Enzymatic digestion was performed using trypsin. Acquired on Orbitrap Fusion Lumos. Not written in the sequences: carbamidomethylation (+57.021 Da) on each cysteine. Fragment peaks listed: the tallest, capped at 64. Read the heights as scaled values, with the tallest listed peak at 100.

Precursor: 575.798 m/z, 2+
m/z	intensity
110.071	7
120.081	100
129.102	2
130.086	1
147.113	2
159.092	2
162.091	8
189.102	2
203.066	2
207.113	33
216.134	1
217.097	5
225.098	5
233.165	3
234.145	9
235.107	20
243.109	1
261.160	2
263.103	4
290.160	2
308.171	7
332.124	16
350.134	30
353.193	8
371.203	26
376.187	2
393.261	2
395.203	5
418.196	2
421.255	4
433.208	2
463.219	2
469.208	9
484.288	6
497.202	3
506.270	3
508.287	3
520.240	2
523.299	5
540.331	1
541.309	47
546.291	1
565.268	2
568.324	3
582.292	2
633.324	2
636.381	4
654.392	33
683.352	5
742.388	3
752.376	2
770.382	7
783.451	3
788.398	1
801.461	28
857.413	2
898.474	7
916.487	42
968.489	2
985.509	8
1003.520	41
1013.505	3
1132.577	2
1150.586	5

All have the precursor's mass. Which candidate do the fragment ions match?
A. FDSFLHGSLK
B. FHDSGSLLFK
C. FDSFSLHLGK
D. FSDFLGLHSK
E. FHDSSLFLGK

Choose D, FSDFLGLHSK. How many b and y ions match? 8 for A, 3 for B, 7 for C, 12 for D and 2 for E.

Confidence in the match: near certain
What each peak is: y1 (147.113), y2 (234.145), y3 (371.203), y4 (484.288), y5 (541.309), y6 (654.392), y7 (801.461), y8 (916.487), y9 (1003.520), b2 (235.107), b3 (350.134), b4 (497.202), y1-H2O (129.102), y1-NH3 (130.086), y2-H2O (216.134), y3-H2O (353.193), y5-H2O (523.299), y6-H2O (636.381), y7-H2O (783.451), y8-H2O (898.474), y9-H2O (985.509), b2-H2O (217.097), b3-H2O (332.124), a2 (207.113), a4 (469.208), prec (1150.586), int. SD (203.066), int. HS (225.098), int. FL-CO (233.165), int. FL (261.160), int. DF (263.103), int. GLH (308.171), int. DFL (376.187), int. GLHS (395.203), int. LGLH (421.255), int. DFLG (433.208), int. SDFL (463.219), immonium H (110.071), immonium F (120.081)